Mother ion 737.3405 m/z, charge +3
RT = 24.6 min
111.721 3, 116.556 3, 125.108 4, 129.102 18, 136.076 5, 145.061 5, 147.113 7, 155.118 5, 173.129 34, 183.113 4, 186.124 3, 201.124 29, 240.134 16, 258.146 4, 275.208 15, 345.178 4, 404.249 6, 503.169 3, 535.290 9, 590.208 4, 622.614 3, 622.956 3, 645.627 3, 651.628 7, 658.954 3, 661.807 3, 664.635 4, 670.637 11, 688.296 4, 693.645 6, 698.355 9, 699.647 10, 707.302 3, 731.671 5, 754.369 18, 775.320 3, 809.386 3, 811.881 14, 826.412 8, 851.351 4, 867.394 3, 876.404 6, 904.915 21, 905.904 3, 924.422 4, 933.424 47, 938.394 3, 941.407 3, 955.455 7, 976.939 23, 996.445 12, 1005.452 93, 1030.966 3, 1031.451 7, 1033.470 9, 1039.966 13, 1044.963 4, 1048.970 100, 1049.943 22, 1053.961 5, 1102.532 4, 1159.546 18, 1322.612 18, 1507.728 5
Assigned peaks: y1-H2O = 129.102, imm. Y = 136.076, int. SG = 145.061, y1 = 147.113, a2 = 173.129, b2-H2O = 183.113, int. GK = 186.124, b2 = 201.124, b3-H2O = 240.134, b3 = 258.146, y2 = 275.208, b4 = 345.178, y3 = 404.249, y4 = 535.290, y17^3+ = 651.628, y10^2+ = 661.807, y18^3+ = 670.637, y5 = 698.355, y19^3+ = 699.647, p-NH3^3+ = 731.671, y12^2+ = 754.369, y6-NH3 = 809.386, y13^2+ = 811.881, y6 = 826.412, y14-H2O^2+ = 867.394, y14^2+ = 876.404, y15^2+ = 904.915, y16-H2O^2+ = 924.422, y16^2+ = 933.424, y7 = 955.455, y17^2+ = 976.939, y18-H2O^2+ = 996.445, y18^2+ = 1005.452, b11-H2O = 1033.470, y19-H2O^2+ = 1039.966, y19^2+ = 1048.970, y8 = 1102.532, y9 = 1159.546, y10 = 1322.612, y12 = 1507.728
Best candidate: LSGSGGEDGKYGFEQYMEKK (prob. 99%)
Mods: none | Chemical formula: C96H144N24O34S | Calculated monoisotopic mass: 2208.9997 Da | Precursor error: -0.0 ppm | Cleavages seen: 18 of 19 | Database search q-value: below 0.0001 | From protein: Lactaldehyde dehydrogenase (Celly_0411, F0RIC0) | Protein's organism: Cellulophaga lytica | Observed mass: 2209.000 Da

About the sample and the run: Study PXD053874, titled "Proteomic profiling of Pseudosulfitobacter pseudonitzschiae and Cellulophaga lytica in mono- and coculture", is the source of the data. Species listed for the study: Cellulophaga lytica and Pseudosulfitobacter pseudonitzschiae. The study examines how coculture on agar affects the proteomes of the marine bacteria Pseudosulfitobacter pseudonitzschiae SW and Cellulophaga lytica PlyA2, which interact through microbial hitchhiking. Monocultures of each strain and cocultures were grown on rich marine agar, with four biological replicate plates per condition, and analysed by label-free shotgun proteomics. Sample conditions: material: cells from agar colonies; medium: RMAR agar (1.2% agar). The digest was prepared with trypsin. Note that the data were acquired on Orbitrap Exploris 480 with HCD fragmentation.